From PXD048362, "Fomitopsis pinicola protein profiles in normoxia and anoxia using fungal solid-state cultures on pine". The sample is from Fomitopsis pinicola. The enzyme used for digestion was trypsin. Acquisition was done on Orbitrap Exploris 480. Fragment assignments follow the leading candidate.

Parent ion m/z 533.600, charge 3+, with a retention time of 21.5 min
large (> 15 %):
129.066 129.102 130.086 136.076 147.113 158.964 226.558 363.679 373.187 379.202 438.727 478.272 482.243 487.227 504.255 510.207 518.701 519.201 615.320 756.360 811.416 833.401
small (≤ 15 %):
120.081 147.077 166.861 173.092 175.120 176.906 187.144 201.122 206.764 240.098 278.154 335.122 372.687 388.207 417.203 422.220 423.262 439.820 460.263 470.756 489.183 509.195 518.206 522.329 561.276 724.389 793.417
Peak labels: 147.113 = y1+; 278.154 = y2+; 379.202 = y3+; 478.272 = y4+; 756.360 = y6+; 373.187 = b3+; 487.227 = b5+; 615.320 = b6+; 372.687 = b7++; 422.220 = b8++; 129.102 = y1-H2O+; 130.086 = y1-NH3+; 460.263 = y4-H2O+; 363.679 = b7-H2O++; 136.076 = immonium Y
Possible identities:
1. RTDGGKEVYDVTMK (very strong, 99%)
Chemical formula: C67H111N19O24S
Monoisotopic mass: 1597.7770 Da
Matched intensity: 42%
Bonds covered: 9 of 13
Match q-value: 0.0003
Source protein: Metalloprotease (FOMPIDRAFT_159018, S8FVW8)
Position in protein: 289-302